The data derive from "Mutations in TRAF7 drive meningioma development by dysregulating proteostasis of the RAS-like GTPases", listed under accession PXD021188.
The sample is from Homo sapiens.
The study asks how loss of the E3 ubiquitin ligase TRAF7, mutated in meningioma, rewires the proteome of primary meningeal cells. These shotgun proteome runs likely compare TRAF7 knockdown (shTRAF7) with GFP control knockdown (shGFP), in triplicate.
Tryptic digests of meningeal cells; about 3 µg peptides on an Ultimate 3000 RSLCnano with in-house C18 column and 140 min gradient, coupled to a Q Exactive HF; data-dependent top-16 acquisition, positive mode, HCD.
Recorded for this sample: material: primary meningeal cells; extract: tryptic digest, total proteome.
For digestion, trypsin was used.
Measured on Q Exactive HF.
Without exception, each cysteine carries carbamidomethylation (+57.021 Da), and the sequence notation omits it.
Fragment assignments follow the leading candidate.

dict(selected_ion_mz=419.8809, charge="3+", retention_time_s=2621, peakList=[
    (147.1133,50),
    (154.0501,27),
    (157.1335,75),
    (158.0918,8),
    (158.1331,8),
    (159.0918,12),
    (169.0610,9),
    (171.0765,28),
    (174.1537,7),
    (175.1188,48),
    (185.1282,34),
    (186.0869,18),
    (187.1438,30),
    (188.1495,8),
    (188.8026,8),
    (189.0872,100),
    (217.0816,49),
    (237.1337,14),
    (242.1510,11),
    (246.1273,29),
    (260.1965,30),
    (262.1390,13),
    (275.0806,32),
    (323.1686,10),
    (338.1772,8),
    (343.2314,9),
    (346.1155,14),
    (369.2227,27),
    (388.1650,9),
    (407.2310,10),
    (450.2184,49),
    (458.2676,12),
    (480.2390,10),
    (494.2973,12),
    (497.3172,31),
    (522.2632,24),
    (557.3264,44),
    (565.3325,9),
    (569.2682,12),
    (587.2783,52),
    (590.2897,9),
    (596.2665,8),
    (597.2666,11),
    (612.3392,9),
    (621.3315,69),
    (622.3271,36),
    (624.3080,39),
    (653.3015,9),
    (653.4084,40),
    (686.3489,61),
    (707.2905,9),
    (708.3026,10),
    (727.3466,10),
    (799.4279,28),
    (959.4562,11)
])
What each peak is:
147.1133 y1+
262.1390 y2+
450.2184 y4+
587.2783 y5+
686.3489 y6+
799.4279 y7+
959.4562 y8+
480.2390 y8++
185.1282 b2+
569.2682 y5-H2O+
157.1335 a2+
346.1155 internal ANC
388.1650 internal NCI
Proposed peptide: IANCIVHSTDK
How sure: 99%
Other contenders: n/a
Modifications: only the fixed ones
Theoretical neutral mass: 1256.6183 Da
Precursor error: +2.0 ppm
Species: Homo sapiens
Order taken from the database: I1-A2, S8-T9